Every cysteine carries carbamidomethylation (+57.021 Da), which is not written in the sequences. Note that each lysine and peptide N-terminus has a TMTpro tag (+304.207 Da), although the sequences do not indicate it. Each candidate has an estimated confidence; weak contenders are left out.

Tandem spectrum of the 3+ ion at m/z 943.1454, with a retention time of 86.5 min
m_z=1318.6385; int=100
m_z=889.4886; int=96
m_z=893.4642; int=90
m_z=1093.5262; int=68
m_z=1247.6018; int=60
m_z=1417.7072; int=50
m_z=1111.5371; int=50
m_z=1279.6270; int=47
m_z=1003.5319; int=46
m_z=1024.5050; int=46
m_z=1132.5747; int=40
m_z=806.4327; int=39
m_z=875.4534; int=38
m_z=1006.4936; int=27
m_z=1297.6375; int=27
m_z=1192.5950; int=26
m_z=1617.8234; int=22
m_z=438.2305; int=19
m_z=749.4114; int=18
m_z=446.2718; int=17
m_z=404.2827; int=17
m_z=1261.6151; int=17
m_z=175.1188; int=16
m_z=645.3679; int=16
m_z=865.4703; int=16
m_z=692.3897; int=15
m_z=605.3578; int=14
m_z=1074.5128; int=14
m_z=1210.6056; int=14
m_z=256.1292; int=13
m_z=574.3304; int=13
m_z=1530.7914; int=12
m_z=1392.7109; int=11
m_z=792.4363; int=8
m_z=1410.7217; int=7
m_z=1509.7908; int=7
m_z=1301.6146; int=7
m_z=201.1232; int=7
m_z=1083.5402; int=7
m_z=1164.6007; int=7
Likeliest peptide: VSNSGGSMSVSLVADENPFAQSALR [99%]
Modifications: only the fixed ones; Chemical formula: C113[13C]7H196N32[15N]2O42S; Calculated monoisotopic mass: 2826.4143 Da; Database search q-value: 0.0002; Protein's organism: Rattus norvegicus
Peak identities:
1318.6385 → y12
889.4886 → y8
893.4642 → b7
1093.5262 → b9-H2O
1247.6018 → y11
1417.7072 → y13
1111.5371 → b9
1279.6270 → b11-H2O
1003.5319 → y9
1024.5050 → b8
1132.5747 → y10
806.4327 → b6
875.4534 → b7-H2O
1006.4936 → b8-H2O
1297.6375 → b11
1192.5950 → b10-H2O
1617.8234 → y15
749.4114 → b5
446.2718 → y4
404.2827 → b1
175.1188 → y1
645.3679 → y6
865.4703 → a7
692.3897 → b4
605.3578 → b3
1210.6056 → b10
574.3304 → y5
1530.7914 → y14
1392.7109 → b12-H2O
792.4363 → y7
1410.7217 → b12
1509.7908 → b13
1301.6146 → y12-NH3
201.1232 → internal SL
1083.5402 → a9

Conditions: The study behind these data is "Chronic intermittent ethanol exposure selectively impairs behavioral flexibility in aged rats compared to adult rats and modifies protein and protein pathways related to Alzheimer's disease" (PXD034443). Sample from Rattus norvegicus. Recorded for this sample: material: hippocampus; time: aged (70 weeks old at start); tmt mix: ethanol gavage and water gavage rats; fraction: 1. The peptides come from proteins digested with trypsin. Recorded on Q Exactive HF.